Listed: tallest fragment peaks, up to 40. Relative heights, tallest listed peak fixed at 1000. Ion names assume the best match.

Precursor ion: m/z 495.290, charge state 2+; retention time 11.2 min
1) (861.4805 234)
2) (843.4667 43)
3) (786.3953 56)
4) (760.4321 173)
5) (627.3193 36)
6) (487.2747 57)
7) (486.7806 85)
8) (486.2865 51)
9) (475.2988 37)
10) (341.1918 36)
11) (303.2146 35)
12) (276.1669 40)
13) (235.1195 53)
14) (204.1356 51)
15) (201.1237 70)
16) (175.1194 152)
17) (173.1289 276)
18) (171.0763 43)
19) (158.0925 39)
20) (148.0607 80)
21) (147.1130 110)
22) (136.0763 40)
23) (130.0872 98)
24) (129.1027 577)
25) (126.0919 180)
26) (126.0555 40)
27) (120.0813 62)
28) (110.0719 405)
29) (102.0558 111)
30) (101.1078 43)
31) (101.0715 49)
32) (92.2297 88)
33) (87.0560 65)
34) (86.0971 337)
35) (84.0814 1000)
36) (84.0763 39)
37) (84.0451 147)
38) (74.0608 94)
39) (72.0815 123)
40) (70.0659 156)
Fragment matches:
* 74.0608 = immonium T
* 84.0814 = immonium K-NH3
* 86.0971 = immonium L/I
* 87.0560 = immonium N
* 101.1078 = a1
* 158.0925 = y1-NH3
* 175.1194 = y1
* 276.1669 = y2
* 486.2865 = prec-H2O(2+)
* 486.7806 = prec-NH3(2+)
* 760.4321 = y7
* 843.4667 = y8-H2O
* 861.4805 = y8
ID: KTGSNLITR, 99%
Matched intensity: 44%
Cleavages seen: 4 of 8
Protein's organism: Drosophila melanogaster

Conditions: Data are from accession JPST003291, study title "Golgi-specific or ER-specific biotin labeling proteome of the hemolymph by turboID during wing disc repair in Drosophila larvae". The sample derives from Drosophila melanogaster. Sample details: material: larval hemolymph; genotype: fat body Mgat2-V5-TurboID (Golgi-targeted); treatment: wing disc ablation. Proteolysis was carried out with trypsin. MS instrument: Q Exactive | fragmentation: HCD.